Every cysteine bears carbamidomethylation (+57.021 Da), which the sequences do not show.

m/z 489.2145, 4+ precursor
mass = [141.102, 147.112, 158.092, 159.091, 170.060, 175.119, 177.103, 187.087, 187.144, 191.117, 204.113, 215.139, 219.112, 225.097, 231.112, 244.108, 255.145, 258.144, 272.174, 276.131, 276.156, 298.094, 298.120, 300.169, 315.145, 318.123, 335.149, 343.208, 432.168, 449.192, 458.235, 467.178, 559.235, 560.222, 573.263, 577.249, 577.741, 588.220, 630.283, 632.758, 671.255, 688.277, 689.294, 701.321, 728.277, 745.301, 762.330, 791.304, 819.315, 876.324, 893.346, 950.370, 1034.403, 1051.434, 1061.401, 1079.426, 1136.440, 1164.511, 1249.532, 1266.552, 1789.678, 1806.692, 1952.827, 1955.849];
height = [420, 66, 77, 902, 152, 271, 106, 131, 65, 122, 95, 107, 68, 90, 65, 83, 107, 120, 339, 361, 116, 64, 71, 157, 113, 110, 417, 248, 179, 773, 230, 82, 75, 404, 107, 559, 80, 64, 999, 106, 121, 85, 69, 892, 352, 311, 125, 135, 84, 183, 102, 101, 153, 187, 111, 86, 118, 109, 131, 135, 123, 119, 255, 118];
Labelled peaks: {"y1 +R": 175.12, "y2 +C": 335.15, "y3 +N": 449.19, "y3^2+": 225.10, "y4 +Q": 577.25, "y6 +GQ": 762.33, "b2 +IW": 300.17, "b10": 1249.53, "b11^2+ +Q": 689.29, "y1-17": 158.09, "y2-17": 318.12, "y3-17": 432.17, "y4-18": 559.24, "y4-17": 560.22, "y5-17": 688.28, "y6-17": 745.30, "a2": 272.17, "imm. W": 159.09}
Best candidate: IWQCHSHGWGQQNCR
Estimated confidence: confident, 99%
Modified residues: only the fixed ones
Theoretical neutral mass: 1952.8271 Da
Bonds covered: 7 of 14
Protein match: Scavenger receptor cysteine-rich type 1 protein M130 (CD163, Q86VB7)
Location: 795-809
Observed mass: 1952.829 Da
Residues the ladder does not order: I1-W2, Q3-W9

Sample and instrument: Sample: Homo sapiens. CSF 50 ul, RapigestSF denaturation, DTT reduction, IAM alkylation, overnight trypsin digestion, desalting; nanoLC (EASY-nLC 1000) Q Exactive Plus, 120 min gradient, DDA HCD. Conditions of this sample: material: cerebrospinal fluid. Cleaved with trypsin. Where isotope peaks gave a fragment's charge, it was converted to its singly charged m/z.